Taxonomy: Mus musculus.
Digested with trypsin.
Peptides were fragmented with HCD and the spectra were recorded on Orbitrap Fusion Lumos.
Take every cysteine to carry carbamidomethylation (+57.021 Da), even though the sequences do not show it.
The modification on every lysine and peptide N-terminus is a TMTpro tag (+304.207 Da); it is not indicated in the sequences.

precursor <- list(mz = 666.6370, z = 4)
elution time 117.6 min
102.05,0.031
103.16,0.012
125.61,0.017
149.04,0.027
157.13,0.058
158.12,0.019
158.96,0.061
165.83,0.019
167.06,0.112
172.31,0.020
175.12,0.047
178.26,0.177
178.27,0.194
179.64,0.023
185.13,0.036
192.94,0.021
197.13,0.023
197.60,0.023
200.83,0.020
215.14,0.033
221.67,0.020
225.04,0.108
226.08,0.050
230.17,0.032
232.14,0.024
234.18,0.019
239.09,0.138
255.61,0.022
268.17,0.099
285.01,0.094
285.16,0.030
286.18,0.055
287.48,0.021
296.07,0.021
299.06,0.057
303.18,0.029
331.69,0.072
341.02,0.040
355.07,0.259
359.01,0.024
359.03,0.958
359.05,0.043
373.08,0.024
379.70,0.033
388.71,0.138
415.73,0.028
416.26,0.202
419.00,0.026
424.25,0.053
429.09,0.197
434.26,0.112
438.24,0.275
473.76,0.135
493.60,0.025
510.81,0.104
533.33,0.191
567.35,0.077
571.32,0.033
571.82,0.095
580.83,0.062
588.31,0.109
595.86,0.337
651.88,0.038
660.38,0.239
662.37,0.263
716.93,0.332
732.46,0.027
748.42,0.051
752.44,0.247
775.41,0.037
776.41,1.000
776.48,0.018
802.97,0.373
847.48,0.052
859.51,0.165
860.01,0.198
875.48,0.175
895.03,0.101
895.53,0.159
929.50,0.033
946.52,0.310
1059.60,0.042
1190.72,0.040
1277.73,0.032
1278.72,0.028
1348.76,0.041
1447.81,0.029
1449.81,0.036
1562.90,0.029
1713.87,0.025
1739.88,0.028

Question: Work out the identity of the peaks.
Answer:
ion	m/z
y1	175.12
y2	232.14
y3	303.18
y4	416.26
y6	588.31
y7 2+	510.81
y8 2+	567.35
y9	1190.72
y9 2+	595.86
y10 2+	660.38
y11 2+	716.93
y12 2+	752.44
y13 2+	802.97
y14 2+	859.51
y15 2+	895.03
b1	434.26
b2	533.33
b3	662.37
b4	776.41
b5	875.48
b6	946.52
b7	1059.60
b6-NH3	929.50
a4	748.42
a5	847.48
int(AI-CO)	157.13
int(AI)	185.13
int(IT-H2O)	197.13
int(IT)	215.14
int(AIT-H2O)	268.17
int(NVA)	285.16
int(AIT)	286.18
int(EGLK)	732.46
immonium E	102.05
y14 2+ iso1	860.01
y15 2+ iso1	895.53

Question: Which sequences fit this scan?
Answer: {"EVENVAITALEGLKGDLAGR": "99%"}